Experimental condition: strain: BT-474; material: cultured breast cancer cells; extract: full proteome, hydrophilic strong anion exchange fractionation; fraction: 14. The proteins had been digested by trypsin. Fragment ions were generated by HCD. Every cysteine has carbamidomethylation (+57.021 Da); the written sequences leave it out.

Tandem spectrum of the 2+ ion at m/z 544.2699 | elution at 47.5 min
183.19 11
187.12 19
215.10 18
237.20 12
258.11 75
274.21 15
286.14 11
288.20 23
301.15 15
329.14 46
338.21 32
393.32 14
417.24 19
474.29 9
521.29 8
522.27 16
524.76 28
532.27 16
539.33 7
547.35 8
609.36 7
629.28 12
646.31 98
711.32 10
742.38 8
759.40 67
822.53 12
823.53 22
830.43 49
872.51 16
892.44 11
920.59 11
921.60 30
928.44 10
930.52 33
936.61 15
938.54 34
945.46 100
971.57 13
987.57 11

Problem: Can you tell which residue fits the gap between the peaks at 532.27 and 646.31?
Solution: The interval measures 114.04 and matches asparagine (N), residue mass 114.04.

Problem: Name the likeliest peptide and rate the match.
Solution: (carb)-VDALNDEIR (confidence 99%)

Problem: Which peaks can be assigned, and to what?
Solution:
b2 258.11
y2 288.20
a3 301.15
b3 329.14
y3 417.24
y4 532.27
y5-NH3 629.28
y5 646.31
y6 759.40
y7 830.43
y8-NH3 928.44
y8 945.46